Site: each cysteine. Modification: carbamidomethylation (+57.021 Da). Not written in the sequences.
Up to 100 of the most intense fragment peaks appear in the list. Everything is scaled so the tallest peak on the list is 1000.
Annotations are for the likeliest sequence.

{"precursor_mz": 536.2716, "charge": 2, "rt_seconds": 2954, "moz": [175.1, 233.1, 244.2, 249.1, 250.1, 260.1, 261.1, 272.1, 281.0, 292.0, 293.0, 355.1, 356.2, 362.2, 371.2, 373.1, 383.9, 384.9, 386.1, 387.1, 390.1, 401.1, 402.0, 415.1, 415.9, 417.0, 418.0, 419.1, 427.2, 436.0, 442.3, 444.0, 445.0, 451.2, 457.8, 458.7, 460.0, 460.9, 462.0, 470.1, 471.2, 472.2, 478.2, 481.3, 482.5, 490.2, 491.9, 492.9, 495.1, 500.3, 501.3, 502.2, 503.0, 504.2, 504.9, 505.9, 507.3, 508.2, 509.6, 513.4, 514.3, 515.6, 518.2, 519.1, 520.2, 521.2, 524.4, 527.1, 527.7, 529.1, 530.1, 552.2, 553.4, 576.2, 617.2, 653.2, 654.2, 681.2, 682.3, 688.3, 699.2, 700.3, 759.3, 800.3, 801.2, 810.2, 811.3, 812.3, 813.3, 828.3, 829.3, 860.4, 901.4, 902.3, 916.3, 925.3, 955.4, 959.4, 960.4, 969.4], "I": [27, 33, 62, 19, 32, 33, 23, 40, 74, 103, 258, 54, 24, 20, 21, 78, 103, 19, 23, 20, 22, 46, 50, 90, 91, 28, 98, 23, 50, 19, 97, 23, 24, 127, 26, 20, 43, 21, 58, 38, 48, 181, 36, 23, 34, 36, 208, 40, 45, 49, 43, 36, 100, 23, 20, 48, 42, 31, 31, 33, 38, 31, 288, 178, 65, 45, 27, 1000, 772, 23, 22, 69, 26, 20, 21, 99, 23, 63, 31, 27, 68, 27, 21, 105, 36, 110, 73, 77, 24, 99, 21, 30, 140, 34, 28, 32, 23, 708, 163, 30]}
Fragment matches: no assignments
Top candidate: unknown
Neutral mass: 1070.529 Da

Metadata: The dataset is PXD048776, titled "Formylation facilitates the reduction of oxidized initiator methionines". Species of origin: Escherichia coli. The study asks how formylation or acetylation of initiator methionines affects their oxidation and their enzymatic reduction by methionine sulfoxide reductases. These two runs appear to be in vitro assays of a formylated MobB N-terminal substrate reduced by MsrA or by MsrB. Sample conditions: method: C18 nanoLC, Orbitrap Fusion Lumos, positive mode, DDA CID. Digestion enzyme: trypsin. Fragmentation was done with CID. Fragment tolerance: 0.5 m/z.